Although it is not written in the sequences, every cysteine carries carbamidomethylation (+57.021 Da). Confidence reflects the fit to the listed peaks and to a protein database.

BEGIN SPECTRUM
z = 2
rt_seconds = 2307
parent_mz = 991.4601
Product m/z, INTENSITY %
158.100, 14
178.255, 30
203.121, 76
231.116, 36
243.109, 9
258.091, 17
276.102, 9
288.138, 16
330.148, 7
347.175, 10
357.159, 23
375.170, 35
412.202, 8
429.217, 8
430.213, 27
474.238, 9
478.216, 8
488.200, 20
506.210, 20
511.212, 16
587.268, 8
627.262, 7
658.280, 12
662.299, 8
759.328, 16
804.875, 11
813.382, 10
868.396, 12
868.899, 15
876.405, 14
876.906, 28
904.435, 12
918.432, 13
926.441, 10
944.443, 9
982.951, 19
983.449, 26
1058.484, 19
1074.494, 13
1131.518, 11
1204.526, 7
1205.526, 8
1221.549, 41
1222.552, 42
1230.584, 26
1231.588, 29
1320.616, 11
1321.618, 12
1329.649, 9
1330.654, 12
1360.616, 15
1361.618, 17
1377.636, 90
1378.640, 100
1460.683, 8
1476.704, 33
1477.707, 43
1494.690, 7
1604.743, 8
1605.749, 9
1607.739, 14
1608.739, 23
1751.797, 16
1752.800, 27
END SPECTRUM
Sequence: MVGSMVGVYNGKTFNQVE + a sodium ion in place of a proton (+21.982 Da) (site open)
Posterior probability: 0.90
Protein: Small ribosomal subunit protein uS19 (RPS15, P62841)
Protein's organism: Homo sapiens
Peaks accounted for: 203.121 = a2, 231.116 = b2, 243.109 = int NQ, 258.091 = int GSM-H2O, 276.102 = int GSM, 288.138 = b3, 347.175 = a4, 357.159 = b4-H2O, 375.170 = b4, 478.216 = a5, 488.200 = b5-H2O, 506.210 = b5, 511.212 = y4, 587.268 = b6-H2O, 658.280 = y5, 662.299 = b7, 759.328 = y6, 876.405 = y16++, 876.906 = y16++ 13C, 926.441 = y8-H2O, 944.443 = y8, 982.951 = precursor-NH3++, 983.449 = precursor-NH3++ 13C, 1058.484 = y9, 1204.526 = y10-NH3, 1205.526 = y10-NH3 13C, 1221.549 = y10, 1222.552 = y10 13C, 1320.616 = y11, 1321.618 = y11 13C, 1360.616 = y12-NH3, 1361.618 = y12-NH3 13C, 1377.636 = y12, 1378.640 = y12 13C, 1476.704 = y13, 1477.707 = y13 13C, 1607.739 = y14, 1608.739 = y14 13C, 1751.797 = y16, 1752.800 = y16 13C

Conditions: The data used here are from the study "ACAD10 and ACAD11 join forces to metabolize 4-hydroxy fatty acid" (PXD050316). Organism: Homo sapiens. Experimental condition: material: cell lysate affinity pull-down; extract: anti-HA pull-down. The proteins were cleaved with Glu-C. Instrument: Orbitrap Fusion Lumos; fragmentation: HCD.